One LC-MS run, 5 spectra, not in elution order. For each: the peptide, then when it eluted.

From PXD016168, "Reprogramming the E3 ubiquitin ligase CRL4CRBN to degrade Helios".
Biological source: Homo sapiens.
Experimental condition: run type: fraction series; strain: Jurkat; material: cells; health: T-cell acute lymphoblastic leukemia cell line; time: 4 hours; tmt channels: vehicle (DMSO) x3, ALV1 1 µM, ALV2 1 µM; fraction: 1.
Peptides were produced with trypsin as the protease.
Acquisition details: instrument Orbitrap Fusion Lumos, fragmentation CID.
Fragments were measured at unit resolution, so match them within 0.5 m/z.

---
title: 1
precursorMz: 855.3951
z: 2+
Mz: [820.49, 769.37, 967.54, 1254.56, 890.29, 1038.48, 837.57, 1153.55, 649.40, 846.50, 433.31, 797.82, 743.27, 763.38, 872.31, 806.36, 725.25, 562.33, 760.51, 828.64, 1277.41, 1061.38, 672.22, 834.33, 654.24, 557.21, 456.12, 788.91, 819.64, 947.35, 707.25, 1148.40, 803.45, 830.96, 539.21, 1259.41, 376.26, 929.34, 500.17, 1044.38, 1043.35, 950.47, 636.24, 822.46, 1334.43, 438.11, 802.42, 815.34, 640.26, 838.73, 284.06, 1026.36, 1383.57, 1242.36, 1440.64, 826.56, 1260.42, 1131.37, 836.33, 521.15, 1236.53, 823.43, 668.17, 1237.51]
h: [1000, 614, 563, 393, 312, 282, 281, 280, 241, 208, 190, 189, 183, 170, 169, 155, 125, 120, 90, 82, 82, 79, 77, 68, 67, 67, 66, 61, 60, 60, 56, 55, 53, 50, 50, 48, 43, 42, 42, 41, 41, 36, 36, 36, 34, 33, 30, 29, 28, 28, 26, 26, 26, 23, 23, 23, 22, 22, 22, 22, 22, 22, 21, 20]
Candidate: DGPGETDAFGNSEGK[TMT6plex] (confidence 99%)
Peak identities: y1 at 376.26, y2 at 433.31, b5-H2O at 438.11, b5 at 456.12, b6-H2O at 539.21, b6 at 557.21, y3 at 562.33, y4 at 649.40, b7-H2O at 654.24, b7 at 672.22, b8-H2O at 725.25, b8 at 743.27, y13-H2O++ at 760.51, y5 at 763.38, y13++ at 769.37, y14++ at 797.82, y6-H2O at 802.42, y6-NH3 at 803.45, y6 at 820.49, prec-H2O++ at 846.50, b9-H2O at 872.31, b9 at 890.29, b10-H2O at 929.34, b10 at 947.35, y7-NH3 at 950.47, y7 at 967.54, y8 at 1038.48, b11-H2O at 1043.35, b11-NH3 at 1044.38, b11 at 1061.38, b12-NH3 at 1131.37, b12 at 1148.40, y9 at 1153.55, y10-H2O at 1236.53, y10 at 1254.56, b13-H2O at 1259.41, b13 at 1277.41, b14 at 1334.43, y11 at 1383.57, y12 at 1440.64
tR = 24.6 min

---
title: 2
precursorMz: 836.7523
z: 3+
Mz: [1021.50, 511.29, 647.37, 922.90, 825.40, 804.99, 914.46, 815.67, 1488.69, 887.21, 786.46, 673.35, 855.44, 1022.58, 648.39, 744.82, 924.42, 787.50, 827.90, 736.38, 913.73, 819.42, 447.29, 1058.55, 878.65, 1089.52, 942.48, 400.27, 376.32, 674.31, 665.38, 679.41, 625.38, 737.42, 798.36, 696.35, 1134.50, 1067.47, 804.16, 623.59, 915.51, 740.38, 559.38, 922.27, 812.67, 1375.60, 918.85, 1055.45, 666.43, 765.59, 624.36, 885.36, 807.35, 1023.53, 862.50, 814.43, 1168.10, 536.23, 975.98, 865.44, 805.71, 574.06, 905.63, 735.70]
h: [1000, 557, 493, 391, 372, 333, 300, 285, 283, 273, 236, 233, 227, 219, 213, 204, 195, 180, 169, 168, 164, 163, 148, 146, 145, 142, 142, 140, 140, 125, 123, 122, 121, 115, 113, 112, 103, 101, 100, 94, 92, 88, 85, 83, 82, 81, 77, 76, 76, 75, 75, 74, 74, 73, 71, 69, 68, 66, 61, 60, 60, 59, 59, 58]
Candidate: [TMT6plex]-DQTVIQNTDGNNNEAW[Dioxidation]AK[TMT6plex] (confidence 90%)
Peak identities: y1 at 376.32, y2 at 447.29, y3-H2O at 647.37, y3-H2O 13C at 648.39, y3 at 665.38, b4 at 673.35, b4 13C at 674.31, y4 at 736.38, b12++ at 765.59, b5 at 786.46, y12++ at 798.36, y5 at 865.44, b14++ at 887.21, b6 at 914.46, b6 13C at 915.51, y14++ at 918.85, b15++ at 922.90, b17++ at 1067.47
tR = 69.1 min

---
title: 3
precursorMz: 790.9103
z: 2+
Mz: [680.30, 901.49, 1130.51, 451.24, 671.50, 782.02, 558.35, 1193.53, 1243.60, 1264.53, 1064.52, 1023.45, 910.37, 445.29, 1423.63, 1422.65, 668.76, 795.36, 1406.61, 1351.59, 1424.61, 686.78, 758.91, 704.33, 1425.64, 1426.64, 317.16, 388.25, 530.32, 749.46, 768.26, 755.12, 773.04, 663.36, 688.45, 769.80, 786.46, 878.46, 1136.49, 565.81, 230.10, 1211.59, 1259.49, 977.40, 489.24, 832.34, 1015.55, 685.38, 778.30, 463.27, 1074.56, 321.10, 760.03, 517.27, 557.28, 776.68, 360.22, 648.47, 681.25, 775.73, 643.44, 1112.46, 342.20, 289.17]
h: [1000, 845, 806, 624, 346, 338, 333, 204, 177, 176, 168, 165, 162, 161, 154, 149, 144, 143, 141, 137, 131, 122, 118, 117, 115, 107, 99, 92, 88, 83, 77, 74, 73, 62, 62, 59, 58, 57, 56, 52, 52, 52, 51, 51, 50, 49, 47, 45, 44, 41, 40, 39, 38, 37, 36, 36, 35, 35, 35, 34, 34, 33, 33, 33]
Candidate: [TMT6plex]-SAGLIDDNDLYR (confidence 99%)
Peak identities: a1 at 289.17, b1 at 317.16, y2-NH3 at 321.10, a2 at 360.22, b2 at 388.25, b3 at 445.29, y3 at 451.24, a4 at 530.32, b4 at 558.35, a5 at 643.44, y5-NH3 at 663.36, b5 at 671.50, y5 at 680.30, y5 13C at 681.25, y6-NH3 at 778.30, prec-H2O++ at 782.02, b6 at 786.46, y6 at 795.36, b7 at 901.49, y7 at 910.37, b8 at 1015.55, y8 at 1023.45, b9-H2O at 1112.46, b9 at 1130.51, y9 at 1136.49, y10 at 1193.53, b10 at 1243.60, y11 at 1264.53, b11 at 1406.61
tR = 74.5 min

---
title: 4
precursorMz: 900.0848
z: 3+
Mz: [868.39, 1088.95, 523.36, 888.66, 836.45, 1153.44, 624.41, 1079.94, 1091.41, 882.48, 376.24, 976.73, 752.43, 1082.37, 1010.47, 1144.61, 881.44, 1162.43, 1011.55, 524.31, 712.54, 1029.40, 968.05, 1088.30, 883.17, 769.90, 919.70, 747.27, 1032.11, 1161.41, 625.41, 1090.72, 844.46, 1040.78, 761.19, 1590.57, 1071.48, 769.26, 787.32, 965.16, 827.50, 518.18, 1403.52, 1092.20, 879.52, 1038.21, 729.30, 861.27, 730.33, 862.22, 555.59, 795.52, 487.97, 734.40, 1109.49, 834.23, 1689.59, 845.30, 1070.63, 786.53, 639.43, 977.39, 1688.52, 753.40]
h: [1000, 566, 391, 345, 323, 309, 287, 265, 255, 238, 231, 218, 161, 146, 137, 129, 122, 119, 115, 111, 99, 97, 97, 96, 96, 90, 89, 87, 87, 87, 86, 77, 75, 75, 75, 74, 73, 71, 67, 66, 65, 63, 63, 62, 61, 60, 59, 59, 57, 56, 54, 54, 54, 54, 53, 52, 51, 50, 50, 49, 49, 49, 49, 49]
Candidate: NSSTQTQNGNENQGEVEEQTFK[TMT6plex] (confidence 99%)
Peak identities: y1 at 376.24, b5 at 518.18, y2 at 523.36, y2 13C at 524.31, y3 at 624.41, y3 13C at 625.41, y10++ at 712.54, b7-H2O at 729.30, y4-H2O at 734.40, b7 at 747.27, y4 at 752.43, y4 13C at 753.40, y11++ at 769.26, b15-H2O++ at 786.53, b15++ at 795.52, b8 at 861.27, y5 at 881.44, y14++ at 919.70, y15++ at 976.73, y6 at 1010.47, b19-H2O++ or b19-NH3++ at 1029.40, b19++ at 1038.21, b20-H2O++ or b20-NH3++ at 1079.94, b20++ at 1088.95, y17++ at 1091.41, y7 at 1109.49, b21-H2O++ at 1153.44, b11 at 1161.41, b21++ at 1162.43, b13 at 1403.52
tR = 26.3 min

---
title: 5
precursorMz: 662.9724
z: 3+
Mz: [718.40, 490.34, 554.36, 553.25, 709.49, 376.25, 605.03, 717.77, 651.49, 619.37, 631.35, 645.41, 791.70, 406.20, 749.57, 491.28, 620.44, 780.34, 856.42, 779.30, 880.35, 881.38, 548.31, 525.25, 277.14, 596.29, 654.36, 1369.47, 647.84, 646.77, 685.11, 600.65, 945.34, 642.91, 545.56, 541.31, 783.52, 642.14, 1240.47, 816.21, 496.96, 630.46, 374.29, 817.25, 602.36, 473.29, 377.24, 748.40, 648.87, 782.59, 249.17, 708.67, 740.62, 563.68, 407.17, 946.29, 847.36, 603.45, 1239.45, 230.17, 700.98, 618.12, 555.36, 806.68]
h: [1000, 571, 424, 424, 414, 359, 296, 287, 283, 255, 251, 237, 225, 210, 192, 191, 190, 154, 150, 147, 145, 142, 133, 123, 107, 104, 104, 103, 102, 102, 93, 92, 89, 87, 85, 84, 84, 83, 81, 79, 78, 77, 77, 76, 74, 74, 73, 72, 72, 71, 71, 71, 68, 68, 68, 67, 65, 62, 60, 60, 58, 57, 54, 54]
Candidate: IYEFPETDDEEENK[TMT6plex] (confidence 99%)
Peak identities: a2 at 249.17, b2 at 277.14, y1 at 376.25, y1 13C at 377.24, b3 at 406.20, b3 13C at 407.17, y2-NH3 at 473.29, y2 at 490.34, y2 13C at 491.28, y6++ at 496.96, a4 at 525.25, b4 at 553.25, y7++ at 554.36, y3-NH3 at 602.36, y8++ at 605.03, y3 at 619.37, b11++ at 685.11, y10++ at 717.77, y4 at 748.40, b12++ at 749.57, b6 at 779.30, y11++ at 791.70, b7 at 880.35, b10 at 1239.45
tR = 58.0 min